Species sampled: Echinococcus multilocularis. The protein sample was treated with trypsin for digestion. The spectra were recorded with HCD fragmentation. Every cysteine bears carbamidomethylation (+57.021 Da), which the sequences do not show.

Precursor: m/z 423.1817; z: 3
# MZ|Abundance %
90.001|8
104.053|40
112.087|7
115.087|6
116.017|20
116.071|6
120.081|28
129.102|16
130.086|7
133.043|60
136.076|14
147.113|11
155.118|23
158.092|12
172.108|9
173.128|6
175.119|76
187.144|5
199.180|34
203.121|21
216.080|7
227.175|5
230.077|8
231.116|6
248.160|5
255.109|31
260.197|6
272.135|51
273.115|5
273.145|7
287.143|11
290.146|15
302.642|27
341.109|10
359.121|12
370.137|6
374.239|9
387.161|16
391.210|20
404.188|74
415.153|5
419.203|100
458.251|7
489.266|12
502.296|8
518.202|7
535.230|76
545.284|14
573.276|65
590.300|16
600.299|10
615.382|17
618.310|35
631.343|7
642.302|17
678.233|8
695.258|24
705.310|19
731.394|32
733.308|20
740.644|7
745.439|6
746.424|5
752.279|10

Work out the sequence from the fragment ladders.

The precursor is at m/z 423.1817, its charge is 3+, and its neutral mass is 1266.523 Da.

Stepping through the y ions from the C-terminus, beginning from water plus a proton (19.018):
y1 175.119: +156.101 = R
y2 290.146: +115.027 = D
y3 404.188: +114.042 = N
y4 535.230: +131.042 = M
y5 695.258: +160.028 = C(+57.02)
y6 752.279: +57.021 = G
End of the y ladder to MH+: 515.25 = an open gap

b ions read from the N-terminal end; the starting point is a proton (1.007):
b2 272.135: +271.128 = a gap that could be D + R
b3 419.203: +147.068 = F
b5 573.276: +154.073 = a gap that could be G + P
b6 733.308: +160.032 = C(+57.02)

Between the cleavages of b 419.203 and y 752.279, by the precursor mass: 97.06 = P

Putting the steps together: <271.128>FPGCMNDR. This is not a full sequence.

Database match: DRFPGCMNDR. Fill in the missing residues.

271.128 = DR (calculated 271.128)
Peptide mass: 1266.523 Da (calculated).

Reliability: 0.99
Peak labels:
ion	m/z
imm. M	104.053
imm. R-NH3	112.087
imm. F	120.081
imm. C(cam)	133.043
y1-NH3+	158.092
y1+	175.119
internal ND	230.077
b2-NH3+	255.109
b2+	272.135
y2-NH3+	273.115
b5++	287.143
y2+	290.146
y3-NH3+	387.161
a3+	391.210
y3+	404.188
b3+	419.203
internal RFPG	458.251
y4-NH3+	518.202
y4+	535.230
a5+	545.284
b5+	573.276
y5-NH3+	678.233
y5+	695.258
a6+	705.310
b6+	733.308
y6+	752.279